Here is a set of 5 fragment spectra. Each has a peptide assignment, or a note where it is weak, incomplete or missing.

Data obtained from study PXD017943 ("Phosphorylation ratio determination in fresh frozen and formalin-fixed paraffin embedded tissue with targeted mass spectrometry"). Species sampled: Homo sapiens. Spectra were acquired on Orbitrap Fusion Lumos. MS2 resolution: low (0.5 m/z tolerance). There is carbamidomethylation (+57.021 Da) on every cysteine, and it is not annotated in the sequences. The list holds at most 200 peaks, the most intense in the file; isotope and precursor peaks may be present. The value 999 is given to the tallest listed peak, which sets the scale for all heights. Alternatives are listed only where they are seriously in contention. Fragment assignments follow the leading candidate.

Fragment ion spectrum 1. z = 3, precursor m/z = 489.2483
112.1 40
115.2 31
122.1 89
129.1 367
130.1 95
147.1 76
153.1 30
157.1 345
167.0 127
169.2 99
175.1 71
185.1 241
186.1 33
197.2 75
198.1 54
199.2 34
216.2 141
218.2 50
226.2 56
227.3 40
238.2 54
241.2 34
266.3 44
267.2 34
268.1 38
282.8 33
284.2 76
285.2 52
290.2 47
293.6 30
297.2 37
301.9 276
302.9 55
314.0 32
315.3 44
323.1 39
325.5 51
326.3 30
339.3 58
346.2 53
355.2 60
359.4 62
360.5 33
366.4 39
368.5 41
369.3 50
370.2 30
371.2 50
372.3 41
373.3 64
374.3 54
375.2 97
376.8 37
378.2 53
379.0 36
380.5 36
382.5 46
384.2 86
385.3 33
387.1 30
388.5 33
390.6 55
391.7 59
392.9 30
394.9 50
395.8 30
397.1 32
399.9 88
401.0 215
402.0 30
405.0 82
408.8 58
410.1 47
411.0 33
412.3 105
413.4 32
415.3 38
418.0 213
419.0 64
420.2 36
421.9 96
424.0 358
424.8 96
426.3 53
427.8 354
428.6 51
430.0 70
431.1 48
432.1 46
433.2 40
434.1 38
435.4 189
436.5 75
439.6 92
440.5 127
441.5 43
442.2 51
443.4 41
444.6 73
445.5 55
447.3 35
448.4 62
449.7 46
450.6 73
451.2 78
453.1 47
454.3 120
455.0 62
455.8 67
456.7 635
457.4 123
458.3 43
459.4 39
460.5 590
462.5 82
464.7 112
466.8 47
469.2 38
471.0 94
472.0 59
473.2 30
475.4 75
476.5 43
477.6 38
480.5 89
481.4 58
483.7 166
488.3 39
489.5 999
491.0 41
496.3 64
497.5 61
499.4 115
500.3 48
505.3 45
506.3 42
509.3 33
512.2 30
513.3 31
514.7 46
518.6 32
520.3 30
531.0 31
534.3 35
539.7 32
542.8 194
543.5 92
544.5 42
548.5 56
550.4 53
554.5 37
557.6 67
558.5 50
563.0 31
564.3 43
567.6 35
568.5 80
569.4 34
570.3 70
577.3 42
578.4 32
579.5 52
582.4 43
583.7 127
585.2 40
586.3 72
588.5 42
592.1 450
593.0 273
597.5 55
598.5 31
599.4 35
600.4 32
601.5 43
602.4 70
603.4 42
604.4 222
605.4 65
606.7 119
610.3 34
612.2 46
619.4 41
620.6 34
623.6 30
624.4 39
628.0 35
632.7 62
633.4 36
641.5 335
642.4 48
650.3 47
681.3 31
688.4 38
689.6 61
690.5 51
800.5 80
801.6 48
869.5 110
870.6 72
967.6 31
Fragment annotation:
147.1 y(1)+ +K
218.2 y(2)+ +A
346.2 y(3)+ +K
475.4 y(4)+ +E
604.4 y(5)+ +E
800.5 y(7)+ +PV
401.0 y(7)++
548.5 y(9)++ +KS(ph)
592.1 y(10)++ +S
641.5 y(11)++ +V
460.5 y(12)+++ +P
185.1 b(2)+ +SP
284.2 b(3)+ +V
371.2 b(4)+ +S
496.3 b(9)++
129.1 y(1)-H2O+
542.8 y(10)-H3PO4++
167.0 b(2)-H2O+
157.1 a(2)+
427.8 y(12)-H3PO4+++ or y(11)+++
499.4 b(5)+ or y(9)-H3PO4++
456.7 precursor-H3PO4+++
605.4 y(5)+ iso1
801.6 y(7)+ iso1
Candidates, best first: {"SPVSKS(ph)PVEEKAK": 0.98}

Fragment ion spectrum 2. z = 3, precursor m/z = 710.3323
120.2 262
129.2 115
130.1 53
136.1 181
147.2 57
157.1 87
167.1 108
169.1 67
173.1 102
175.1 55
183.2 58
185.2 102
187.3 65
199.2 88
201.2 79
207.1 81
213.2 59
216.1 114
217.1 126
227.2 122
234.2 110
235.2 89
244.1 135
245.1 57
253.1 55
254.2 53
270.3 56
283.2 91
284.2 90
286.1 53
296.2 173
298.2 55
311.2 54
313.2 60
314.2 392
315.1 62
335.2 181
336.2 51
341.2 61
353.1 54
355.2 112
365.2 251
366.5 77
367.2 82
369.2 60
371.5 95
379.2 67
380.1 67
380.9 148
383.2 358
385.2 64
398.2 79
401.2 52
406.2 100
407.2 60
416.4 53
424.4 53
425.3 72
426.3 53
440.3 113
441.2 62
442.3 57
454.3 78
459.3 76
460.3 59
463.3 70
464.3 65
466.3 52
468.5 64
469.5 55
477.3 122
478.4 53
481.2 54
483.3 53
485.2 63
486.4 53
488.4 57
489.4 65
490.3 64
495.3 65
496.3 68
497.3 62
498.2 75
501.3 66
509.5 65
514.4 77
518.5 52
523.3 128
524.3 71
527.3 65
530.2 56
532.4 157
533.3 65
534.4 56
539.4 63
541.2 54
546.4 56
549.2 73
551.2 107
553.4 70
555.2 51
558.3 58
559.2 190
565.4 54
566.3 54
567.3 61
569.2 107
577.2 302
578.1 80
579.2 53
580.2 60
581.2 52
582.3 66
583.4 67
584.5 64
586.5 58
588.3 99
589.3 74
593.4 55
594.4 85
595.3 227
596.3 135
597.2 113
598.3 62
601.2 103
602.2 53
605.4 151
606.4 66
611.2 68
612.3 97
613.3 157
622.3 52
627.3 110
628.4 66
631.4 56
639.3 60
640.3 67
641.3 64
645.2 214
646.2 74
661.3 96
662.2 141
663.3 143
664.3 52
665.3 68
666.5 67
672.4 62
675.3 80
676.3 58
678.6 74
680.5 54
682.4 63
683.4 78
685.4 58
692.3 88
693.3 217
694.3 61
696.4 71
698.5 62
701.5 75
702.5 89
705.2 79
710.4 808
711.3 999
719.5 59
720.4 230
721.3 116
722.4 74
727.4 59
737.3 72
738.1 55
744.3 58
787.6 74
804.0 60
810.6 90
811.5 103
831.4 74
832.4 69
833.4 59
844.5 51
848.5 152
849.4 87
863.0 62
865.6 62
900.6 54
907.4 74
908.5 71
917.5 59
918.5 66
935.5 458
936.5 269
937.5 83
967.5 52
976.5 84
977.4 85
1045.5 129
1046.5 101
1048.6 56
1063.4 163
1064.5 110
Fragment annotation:
147.2 y(1)+ +K
234.2 y(2)+ +S
335.2 y(3)+ +T
406.2 y(4)+ +A
477.3 y(5)+ +A
605.4 y(6)+ +Q
720.4 y(7)+ +D
848.5 y(8)+ +Q
935.5 y(9)+ +S
1048.6 y(10)+ +L
298.2 b(3)+ +LPS
496.3 b(5)+ +PT
663.3 b(6)+ +S(ph)
907.4 b(8)+ +PF
976.5 b(9)-H2O+
532.4 b(10)-H2O++
183.2 a(2)+
120.2 Imm-F
606.4 y(6)+ iso1
664.3 b(6)+ iso1
721.3 y(7)+ iso1
849.4 y(8)+ iso1
936.5 y(9)+ iso1
Candidates, best first: {"LPSPTS(ph)PFSSLSQDQAATSK": 0.50, "LPS(ph)PTSPFSSLSQDQAATSK": 0.30, "LPSPT(ph)SPFSSLSQDQAATSK": 0.05, "LPSPTSPFSS(ph)LSQDQAATSK": 0.05}
Same sequence; the site is what is uncertain.

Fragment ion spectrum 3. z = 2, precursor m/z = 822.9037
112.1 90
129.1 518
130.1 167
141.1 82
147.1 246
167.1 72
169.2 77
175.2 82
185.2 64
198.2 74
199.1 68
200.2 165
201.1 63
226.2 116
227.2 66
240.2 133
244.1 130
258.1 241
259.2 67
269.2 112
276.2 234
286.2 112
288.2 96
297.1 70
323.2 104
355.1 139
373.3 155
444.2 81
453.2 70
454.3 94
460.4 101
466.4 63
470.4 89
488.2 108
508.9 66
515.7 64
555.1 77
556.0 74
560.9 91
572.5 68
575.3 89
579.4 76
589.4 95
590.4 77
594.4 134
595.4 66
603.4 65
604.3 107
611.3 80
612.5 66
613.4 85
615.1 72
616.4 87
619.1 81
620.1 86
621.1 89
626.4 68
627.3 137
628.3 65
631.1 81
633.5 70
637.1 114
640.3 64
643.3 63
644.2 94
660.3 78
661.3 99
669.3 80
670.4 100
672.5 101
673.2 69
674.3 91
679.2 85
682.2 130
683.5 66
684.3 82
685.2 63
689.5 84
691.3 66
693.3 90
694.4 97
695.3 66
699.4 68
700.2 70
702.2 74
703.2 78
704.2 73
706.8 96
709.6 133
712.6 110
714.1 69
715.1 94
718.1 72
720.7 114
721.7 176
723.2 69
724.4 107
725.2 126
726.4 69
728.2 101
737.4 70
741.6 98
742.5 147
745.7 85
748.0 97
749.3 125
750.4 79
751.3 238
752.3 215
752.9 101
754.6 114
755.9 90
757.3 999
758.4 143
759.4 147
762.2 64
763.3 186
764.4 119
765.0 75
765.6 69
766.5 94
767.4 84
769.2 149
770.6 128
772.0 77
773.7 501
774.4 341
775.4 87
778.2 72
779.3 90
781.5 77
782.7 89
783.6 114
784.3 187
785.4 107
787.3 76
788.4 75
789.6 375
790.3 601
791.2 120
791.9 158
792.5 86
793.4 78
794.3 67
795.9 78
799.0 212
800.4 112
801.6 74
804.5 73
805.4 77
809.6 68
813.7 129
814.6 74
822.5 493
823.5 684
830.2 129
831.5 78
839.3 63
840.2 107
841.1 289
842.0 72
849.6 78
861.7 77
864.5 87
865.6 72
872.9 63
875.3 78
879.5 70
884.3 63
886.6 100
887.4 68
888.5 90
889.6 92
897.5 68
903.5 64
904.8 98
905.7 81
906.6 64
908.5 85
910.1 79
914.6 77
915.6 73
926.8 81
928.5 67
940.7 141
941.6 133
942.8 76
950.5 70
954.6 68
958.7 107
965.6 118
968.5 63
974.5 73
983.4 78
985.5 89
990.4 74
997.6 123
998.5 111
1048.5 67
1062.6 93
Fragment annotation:
147.1 y(1)+ +K
276.2 y(2)+ +E
373.3 y(3)+ +P
488.2 y(4)+ +D
616.4 y(5)+ +K
749.3 b(8)+
129.1 y(1)-H2O+
750.4 b(8)+ iso1
Candidates, best first: {"VHSPLASGLS(ph)KDPEK": 0.65, "VHS(ph)PLASGLSKDPEK": 0.25, "VHSPLAS(ph)GLSKDPEK": 0.10}
Same sequence; the site is what is uncertain.

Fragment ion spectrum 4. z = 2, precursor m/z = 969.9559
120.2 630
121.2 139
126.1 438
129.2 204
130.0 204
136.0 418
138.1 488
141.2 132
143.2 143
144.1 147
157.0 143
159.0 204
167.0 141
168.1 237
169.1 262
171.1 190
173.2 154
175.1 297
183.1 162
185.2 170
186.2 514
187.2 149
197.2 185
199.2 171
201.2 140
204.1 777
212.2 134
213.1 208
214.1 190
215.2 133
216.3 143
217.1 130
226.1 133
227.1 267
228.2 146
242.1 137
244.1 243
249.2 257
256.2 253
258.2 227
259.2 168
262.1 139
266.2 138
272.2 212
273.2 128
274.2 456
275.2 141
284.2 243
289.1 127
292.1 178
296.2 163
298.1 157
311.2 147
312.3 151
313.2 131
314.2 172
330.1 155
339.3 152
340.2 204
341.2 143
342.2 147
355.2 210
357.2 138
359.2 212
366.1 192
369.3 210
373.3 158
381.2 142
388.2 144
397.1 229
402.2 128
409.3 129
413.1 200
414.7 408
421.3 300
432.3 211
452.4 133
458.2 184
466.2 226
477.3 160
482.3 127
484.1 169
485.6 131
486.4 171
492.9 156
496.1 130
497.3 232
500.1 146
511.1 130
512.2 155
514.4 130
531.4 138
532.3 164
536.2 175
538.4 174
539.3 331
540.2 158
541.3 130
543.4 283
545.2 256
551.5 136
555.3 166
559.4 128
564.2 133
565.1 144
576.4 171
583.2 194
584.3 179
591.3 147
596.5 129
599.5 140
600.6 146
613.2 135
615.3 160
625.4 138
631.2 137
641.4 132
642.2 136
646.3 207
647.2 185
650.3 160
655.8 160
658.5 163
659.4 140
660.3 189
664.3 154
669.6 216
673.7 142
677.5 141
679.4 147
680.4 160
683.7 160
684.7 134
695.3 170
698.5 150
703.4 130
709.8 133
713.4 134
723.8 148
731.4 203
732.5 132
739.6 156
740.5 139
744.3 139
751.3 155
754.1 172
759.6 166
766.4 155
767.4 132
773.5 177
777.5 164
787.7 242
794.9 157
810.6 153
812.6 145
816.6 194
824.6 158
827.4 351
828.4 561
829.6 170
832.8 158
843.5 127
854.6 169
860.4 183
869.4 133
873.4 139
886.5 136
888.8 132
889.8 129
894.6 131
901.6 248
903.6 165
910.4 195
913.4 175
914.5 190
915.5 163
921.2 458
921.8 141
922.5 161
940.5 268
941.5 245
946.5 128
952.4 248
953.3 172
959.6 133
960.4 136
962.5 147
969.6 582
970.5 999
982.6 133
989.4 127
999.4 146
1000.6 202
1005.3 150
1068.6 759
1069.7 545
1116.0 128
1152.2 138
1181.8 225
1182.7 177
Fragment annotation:
175.1 y(1)+ +R
274.2 y(2)+ +V
421.3 y(3)+ +F
536.2 y(4)+ +D
664.3 y(5)+ +Q
827.4 y(6)+ +Y
940.5 y(7)+ +L
1068.6 y(9)+ +GA
1181.8 y(10)+ +L
458.2 b(3)+ +YIT(ph)
999.4 b(9)+
256.2 y(2)-H2O+
532.3 b(5)-H3PO4+
660.3 b(6)-H3PO4+
910.4 b(8)-H2O+
901.6 b(9)-H3PO4+
249.2 a(2)+
921.2 precursor-H3PO4++
120.2 Imm-F
1069.7 y(9)+ iso1
1182.7 y(10)+ iso1
Candidates, best first: {"YIT(ph)GDQLGALYQDFVR": 0.99}

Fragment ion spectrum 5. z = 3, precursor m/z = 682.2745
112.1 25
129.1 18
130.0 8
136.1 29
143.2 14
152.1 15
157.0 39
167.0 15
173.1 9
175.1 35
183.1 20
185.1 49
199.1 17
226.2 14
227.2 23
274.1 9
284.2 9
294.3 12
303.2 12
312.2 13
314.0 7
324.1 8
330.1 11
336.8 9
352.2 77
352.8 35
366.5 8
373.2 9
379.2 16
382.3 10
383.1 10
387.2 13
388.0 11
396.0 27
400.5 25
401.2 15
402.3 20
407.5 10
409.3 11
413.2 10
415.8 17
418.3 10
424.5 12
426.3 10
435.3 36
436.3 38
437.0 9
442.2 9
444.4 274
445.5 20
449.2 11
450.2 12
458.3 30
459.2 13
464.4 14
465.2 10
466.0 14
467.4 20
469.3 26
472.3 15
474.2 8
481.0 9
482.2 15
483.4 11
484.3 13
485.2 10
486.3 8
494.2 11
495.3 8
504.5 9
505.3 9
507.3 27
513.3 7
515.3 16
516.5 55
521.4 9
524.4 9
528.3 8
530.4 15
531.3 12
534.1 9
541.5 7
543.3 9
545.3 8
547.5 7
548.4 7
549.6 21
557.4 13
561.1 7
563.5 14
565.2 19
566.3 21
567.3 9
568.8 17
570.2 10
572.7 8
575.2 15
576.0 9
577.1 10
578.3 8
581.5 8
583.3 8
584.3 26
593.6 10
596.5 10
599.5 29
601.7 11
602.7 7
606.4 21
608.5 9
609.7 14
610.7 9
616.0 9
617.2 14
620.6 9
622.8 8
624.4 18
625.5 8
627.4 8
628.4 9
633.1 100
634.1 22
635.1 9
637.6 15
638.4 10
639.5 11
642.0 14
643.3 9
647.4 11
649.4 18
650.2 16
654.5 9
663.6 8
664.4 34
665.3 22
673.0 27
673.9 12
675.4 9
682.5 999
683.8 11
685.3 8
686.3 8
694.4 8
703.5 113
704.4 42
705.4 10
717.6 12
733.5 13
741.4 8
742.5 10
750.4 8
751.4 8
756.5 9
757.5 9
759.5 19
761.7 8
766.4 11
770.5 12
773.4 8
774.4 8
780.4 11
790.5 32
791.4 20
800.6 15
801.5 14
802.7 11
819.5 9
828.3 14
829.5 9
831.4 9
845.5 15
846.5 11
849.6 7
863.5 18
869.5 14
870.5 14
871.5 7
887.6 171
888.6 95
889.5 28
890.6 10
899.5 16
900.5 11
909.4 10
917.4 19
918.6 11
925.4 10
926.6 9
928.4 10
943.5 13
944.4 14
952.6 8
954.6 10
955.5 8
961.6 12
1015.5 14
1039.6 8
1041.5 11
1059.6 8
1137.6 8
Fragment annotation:
175.1 y(1)+ +R
303.2 y(2)+ +Q
516.5 y(4)+ +RG
703.5 y(10)++
157.0 y(1)-H2O+
790.5 y(6)-H2O+
458.3 b(4)-H2O+
136.1 Imm-Y
791.4 y(6)-H2O+ iso1
Candidates, best first: {"RATFYGY(ph)S(ph)MEYRGQR": 0.35, "RATFYGYS(ph)MEY(ph)RGQR": 0.15, "RAT(ph)FYGYS(ph)MEYRGQR": 0.10, "RATFYGY(ph)SMEY(ph)RGQR": 0.10}
Same sequence; the site is what is uncertain.